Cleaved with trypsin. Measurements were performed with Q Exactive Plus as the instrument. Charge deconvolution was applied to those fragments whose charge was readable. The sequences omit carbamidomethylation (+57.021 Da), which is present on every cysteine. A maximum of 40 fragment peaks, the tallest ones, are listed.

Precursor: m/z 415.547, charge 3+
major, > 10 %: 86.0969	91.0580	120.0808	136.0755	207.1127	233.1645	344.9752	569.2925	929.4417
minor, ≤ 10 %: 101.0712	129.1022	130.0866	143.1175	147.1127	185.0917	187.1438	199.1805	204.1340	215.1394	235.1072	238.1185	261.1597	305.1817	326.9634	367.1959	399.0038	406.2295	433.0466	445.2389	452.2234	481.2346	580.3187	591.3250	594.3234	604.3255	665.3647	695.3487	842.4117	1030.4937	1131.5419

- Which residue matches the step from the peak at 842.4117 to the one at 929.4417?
  The spacing comes out at 87.0300. That corresponds to serine (S), residue mass 87.0320.

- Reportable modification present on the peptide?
  No, there is none to report.

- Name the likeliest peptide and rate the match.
  LTTSFDKYNR (high, 99%)

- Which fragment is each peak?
  86.0969 (immonium L/I), 120.0808 (immonium F), 136.0755 (immonium Y), 187.1438 (a2), 215.1394 (b2), 452.2234 (y3), 580.3187 (y4), 695.3487 (y5), 842.4117 (y6), 929.4417 (y7), 1030.4937 (y8), 1131.5419 (y9)

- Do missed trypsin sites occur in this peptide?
  1, C-terminal to K7.

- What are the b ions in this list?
  b2.